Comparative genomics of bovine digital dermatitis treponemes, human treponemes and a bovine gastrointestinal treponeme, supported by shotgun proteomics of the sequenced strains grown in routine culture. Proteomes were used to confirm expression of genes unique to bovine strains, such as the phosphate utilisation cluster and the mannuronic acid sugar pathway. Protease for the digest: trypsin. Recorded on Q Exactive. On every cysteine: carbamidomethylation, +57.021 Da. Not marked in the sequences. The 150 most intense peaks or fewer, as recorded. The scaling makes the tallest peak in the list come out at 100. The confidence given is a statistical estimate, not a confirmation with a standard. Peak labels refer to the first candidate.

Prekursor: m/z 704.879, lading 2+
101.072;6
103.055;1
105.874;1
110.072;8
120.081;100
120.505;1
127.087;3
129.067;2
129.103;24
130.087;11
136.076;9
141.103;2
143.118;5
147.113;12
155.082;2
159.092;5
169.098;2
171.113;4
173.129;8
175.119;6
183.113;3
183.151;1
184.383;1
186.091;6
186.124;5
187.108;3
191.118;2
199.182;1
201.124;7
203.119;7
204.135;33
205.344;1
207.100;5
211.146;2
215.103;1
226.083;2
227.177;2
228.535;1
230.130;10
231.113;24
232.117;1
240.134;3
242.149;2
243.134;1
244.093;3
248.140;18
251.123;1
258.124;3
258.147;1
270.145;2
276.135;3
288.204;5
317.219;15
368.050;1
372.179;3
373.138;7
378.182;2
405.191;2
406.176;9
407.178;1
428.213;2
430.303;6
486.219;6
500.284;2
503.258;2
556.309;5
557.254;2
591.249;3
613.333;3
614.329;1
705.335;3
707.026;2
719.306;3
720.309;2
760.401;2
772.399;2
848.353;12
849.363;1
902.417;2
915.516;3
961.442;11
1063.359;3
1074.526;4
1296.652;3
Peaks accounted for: 147.113 is y1, 204.135 is y2, 317.219 is y3, 430.303 is y4, 915.516 is y8, 276.135 is b2, 129.103 is y1-H2O, 130.087 is y1-NH3, 186.124 is y2-H2O, 187.108 is y2-NH3, 258.124 is b2-H2O, 405.191 is b3-H2O, 406.176 is b3-NH3, 848.353 is b7-H2O, 961.442 is b8-H2O, 1074.526 is b9-H2O, 101.072 is a1, 248.140 is a2, 143.118 is internal IG-CO, 171.113 is internal IG, 199.182 is internal LL-CO, 226.083 is internal NE-H2O, 227.177 is internal LL, 243.134 is internal EL, 244.093 is internal NE, 372.179 is internal EEL, 373.138 is internal NEE, 486.219 is internal NEEL, 120.081 is F immonium, 407.178 is b3-NH3 M+1, 849.363 is b7-H2O M+1
What it could be:
  QFFANEELLIGK: 0.99
PTMs: none | Formula: C66H101N15O19 | Observed mass: 1407.743 Da | Order not fixed by the main ion series: Q1-F2, F3-A4, N5-L8